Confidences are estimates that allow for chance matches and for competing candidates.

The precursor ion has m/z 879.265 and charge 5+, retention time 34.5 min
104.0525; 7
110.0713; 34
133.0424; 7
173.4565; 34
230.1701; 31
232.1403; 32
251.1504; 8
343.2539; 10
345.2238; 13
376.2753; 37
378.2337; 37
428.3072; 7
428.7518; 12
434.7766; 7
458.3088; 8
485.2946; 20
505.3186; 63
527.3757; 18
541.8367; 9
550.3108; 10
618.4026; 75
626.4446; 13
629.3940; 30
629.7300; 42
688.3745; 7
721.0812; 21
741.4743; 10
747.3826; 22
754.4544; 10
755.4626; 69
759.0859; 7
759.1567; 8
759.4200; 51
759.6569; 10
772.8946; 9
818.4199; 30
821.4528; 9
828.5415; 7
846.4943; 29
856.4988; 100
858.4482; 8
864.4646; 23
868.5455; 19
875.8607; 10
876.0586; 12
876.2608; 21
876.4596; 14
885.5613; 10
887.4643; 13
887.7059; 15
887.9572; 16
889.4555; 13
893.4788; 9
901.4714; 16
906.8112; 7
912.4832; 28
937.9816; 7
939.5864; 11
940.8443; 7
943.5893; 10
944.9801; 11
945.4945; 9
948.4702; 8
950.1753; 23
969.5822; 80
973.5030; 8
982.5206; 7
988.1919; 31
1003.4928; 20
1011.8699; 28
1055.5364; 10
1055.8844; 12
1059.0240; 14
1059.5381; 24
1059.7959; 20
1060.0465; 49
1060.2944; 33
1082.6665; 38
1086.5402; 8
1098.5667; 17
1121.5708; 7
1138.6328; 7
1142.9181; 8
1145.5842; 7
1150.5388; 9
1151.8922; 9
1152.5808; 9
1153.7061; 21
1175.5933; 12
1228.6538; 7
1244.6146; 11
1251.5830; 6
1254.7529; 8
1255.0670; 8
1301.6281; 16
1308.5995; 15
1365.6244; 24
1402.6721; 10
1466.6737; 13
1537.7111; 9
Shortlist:
* (tmt)-IFLQDIK(tmt)K(tmt)PDC(cam)DDWESGLNAMEC(cam)ALHLEK(tmt) [near certain, 99%]
Modifications: a TMT 6/10/11-plex tag on the N-terminus, a TMT 6/10/11-plex tag on K7, a TMT 6/10/11-plex tag on K8, carbamidomethylation on C11, carbamidomethylation on C23 and a TMT 6/10/11-plex tag on K29
Theoretical neutral mass: 4391.2775 Da
Intensity explained: 48%
Backbone bonds with an ion: 20 of 28
Source protein: Ferritin heavy chain (FTH1, P02794)
Protein positions: 81-109
Taxon: Homo sapiens
Observed mass: 4391.289 Da
Order taken from the database: F2-D5, I6-D10, C11-D12
Ion assignments:
M immonium 104.05
H immonium 110.07
C(cam) immonium 133.04
cleaved tag 230.17
internal LH 251.15
b_1+ 343.25
y_1+ 376.28
y_4++ 378.23
y_5++ 434.78
y_2+ 505.32
y_7++ 550.31
y_3+ 618.40
b_10+++ 629.39
b_10+++ M+1 629.73
b_12+++ 721.08
y_4+ 755.46
b_13+++ 759.42
y_11++ 772.89
b_14+++ 821.45
b_8-H2O++ 828.54
b_5+ 846.49
b_15+++ 864.46
y_5+ 868.55
precursor-NH3^5 875.86
precursor-NH3^5 M+1 876.06
precursor-NH3^5 M+2 876.26
precursor-NH3^5 M+3 876.46
b_16+++ 893.48
y_14++ 901.47
b_17+++ 912.48
y_6+ 939.59
b_10++ 943.59
b_18+++ 950.18
b_19+++ 988.19
b_20+++ 1011.87
y_16++ 1059.02
b_22+++ 1098.57
b_13++ 1138.63
b_24+++ 1175.59
y_8+ 1228.65

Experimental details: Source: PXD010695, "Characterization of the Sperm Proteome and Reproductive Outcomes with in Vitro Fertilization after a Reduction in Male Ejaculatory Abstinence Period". Organism of origin: Homo sapiens. For digestion, trypsin was used. Precursors were fragmented using HCD; instrument: Orbitrap Fusion.